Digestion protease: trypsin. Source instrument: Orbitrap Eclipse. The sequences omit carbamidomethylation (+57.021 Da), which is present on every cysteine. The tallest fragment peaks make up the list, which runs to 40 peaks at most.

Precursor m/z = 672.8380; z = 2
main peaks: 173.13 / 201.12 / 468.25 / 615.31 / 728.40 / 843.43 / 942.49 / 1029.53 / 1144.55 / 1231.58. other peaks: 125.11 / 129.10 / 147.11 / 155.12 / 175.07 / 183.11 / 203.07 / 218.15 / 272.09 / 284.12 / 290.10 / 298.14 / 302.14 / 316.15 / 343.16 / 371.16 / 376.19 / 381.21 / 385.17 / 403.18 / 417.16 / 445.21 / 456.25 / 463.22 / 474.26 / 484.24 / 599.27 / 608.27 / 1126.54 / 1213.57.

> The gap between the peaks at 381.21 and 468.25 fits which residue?
A difference of 87.04 is observed; it matches serine (S), residue mass 87.03.

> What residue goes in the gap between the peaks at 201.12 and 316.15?
The peaks are 115.03 apart, matching aspartate (D) with residue mass 115.03.

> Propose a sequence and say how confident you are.
LSDSVDLFSYAK
Est. probability: 99%
Other possibilities: none

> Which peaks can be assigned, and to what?
129.10: y1-H2O, 147.11: y1, 173.13: a2, 175.07: internal SD-CO, 183.11: b2-H2O, 201.12: b2, 203.07: internal SD, 218.15: y2, 272.09: internal SDS-H2O, 284.12: internal DSV-H2O, 290.10: internal SDS, 298.14: b3-H2O, 302.14: internal DSV, 316.15: b3, 376.19: internal DLF, 381.21: y3, 385.17: b4-H2O, 403.18: b4, 417.16: internal DSVD, 463.22: internal DLFS, 468.25: y4, 484.24: b5-H2O, 599.27: b6-H2O, 615.31: y5, 728.40: y6, 843.43: y7, 942.49: y8, 1029.53: y9, 1126.54: y10-H2O, 1144.55: y10, 1213.57: y11-H2O, 1231.58: y11

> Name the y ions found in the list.
y1, y2, y3, y4, y5, y6, y7, y8, y9, y10 and y11.

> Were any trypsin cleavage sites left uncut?
Count: 0.

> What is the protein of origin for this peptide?
Inactive ATP-dependent zinc metalloprotease FTSHI 1 (KIW84_070709, A0A9D4VH19, Pisum sativum), residues 602 to 613.